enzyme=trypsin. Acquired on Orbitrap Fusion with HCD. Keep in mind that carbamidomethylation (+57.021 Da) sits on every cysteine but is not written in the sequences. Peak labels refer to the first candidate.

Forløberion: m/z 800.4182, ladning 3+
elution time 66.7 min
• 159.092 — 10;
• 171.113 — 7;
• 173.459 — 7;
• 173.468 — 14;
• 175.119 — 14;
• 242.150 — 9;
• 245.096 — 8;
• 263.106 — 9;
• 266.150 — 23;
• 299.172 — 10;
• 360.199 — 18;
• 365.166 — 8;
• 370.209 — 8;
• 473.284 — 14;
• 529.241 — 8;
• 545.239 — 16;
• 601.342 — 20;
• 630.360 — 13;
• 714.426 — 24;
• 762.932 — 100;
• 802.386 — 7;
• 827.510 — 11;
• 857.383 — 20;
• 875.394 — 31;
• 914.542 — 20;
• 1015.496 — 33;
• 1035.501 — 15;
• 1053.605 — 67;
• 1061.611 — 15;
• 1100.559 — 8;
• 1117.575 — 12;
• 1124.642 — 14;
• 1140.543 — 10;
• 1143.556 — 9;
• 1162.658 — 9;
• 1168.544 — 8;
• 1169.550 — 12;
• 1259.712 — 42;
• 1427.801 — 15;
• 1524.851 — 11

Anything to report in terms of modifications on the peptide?
Yes, the peptide has oxidation on M5.

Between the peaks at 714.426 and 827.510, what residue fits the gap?
Spacing 113.084 -> leucine or isoleucine (L/I), residue mass 113.084.

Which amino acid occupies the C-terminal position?
Arginine (R).

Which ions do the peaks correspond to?
175.12 y1; 360.20 y3; 473.28 y4; 601.34 y5; 714.43 y6; 827.51 y7; 914.54 y8; 1061.61 y9; 1162.66 y10; 1259.71 y11; 630.36 y11++; 1427.80 y13; 1524.85 y14; 762.93 y14++; 875.39 b8; 1140.54 b11; 857.38 b8-H2O; 171.11 IG internal; 242.15 LQ internal; 245.10 PM[+15.9949] internal; 266.15 PPA internal; 299.17 QIG internal; 545.24 PM[+15.9949]TAQ internal

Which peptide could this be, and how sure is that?
QTTPM[+15.9949]TAQPPAPTFSLLQIGQR (0.99)

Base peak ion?
The m/z 762.932 peak is y14++, meaning the last 14 residues (PPAPTFSLLQIGQR), charge 2+.

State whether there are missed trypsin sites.
No missed sites.

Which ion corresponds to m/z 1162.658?
Peak m/z 1162.658 -> y10: the last 10 residues (TFSLLQIGQR), charge 1+.